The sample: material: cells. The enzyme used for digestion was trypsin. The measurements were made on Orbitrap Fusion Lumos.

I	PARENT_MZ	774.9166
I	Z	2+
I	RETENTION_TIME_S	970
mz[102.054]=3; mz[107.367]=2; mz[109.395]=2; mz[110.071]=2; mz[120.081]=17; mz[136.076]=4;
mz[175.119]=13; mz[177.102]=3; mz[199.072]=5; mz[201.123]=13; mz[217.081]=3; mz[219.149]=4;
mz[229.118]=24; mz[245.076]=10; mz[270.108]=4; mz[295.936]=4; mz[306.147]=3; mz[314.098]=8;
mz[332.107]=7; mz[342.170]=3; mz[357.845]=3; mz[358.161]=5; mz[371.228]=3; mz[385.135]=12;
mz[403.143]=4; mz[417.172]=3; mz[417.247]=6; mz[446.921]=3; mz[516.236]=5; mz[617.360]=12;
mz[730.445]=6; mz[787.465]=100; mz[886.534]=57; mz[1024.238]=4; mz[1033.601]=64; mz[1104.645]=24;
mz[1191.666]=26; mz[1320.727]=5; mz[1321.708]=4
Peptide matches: {"LDESAFVGLSLLER": "firm, 99%"}
Elemental formula: C69H113N17O23
Theoretical neutral mass: 1547.8195 Da
Cleavages seen: 10 of 13
Precursor neutral mass: 1547.819 Da
Marked peaks: y7 at 787.465, y9 at 1033.601, y8 at 886.534, y11 at 1191.666, y10 at 1104.645, b2 at 229.118, imm(F) at 120.081, y1 at 175.119, a2 at 201.123, y5 at 617.360, internal DE at 245.076, internal DES-H2O at 314.098, internal DES at 332.107, y6 at 730.445, y3 at 417.247, b5 at 516.236, internal ES-H2O at 199.072, b3 at 358.161, y12 at 1320.727, internal DESA at 403.143, internal SAF at 306.147, internal ES at 217.081, internal GLSL at 371.228, imm(E) at 102.054